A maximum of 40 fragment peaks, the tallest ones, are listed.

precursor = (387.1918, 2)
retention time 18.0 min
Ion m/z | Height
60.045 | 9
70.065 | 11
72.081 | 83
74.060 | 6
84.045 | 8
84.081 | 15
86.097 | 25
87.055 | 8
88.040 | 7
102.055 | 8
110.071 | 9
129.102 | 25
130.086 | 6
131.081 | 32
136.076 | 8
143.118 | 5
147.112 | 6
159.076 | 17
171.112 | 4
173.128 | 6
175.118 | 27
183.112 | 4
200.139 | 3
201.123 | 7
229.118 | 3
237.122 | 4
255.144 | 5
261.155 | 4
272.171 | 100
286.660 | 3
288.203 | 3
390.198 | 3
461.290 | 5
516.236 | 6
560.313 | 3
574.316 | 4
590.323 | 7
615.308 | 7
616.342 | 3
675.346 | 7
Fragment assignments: 175.12 [y1+ +R], 272.17 [y2+ +P], 516.24 [y4+ +ED], 615.31 [y5+ +V], 159.08 [b2+ +SA], 255.14 [y2-NH3+], 60.05 [a1+], 131.08 [a2+], 143.12 [internal AV-CO], 171.11 [internal AV], 201.12 [internal VE-CO], 229.12 [internal VE], 70.07 [imm P], 72.08 [imm V], 84.05 [imm E-H2O], 88.04 [imm D], 102.06 [imm E]
Top hit: SAVEDPR (0.95)
Mods: none
Formula: C31H52N10O13
Precursor mass error: -3.2 ppm
Share of listed intensity explained: 67%
Cleavages seen: 4 of 6
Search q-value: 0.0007
Taxon: Mytilus edulis
Precursor neutral mass: 772.369 Da
Order not fixed by the main ion series: S1-A2, E4-D5

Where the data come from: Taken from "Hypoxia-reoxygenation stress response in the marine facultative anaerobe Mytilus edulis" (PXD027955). Material from Mytilus edulis was analysed. Recorded for this sample: material: digestive gland mitochondria; extract: phosphoprotein enrichment; treatment: hypoxia-reoxygenation (10 min anoxia, 15 min reoxygenation). Digestion was done with trypsin. Measurements were performed with Q Exactive as the instrument.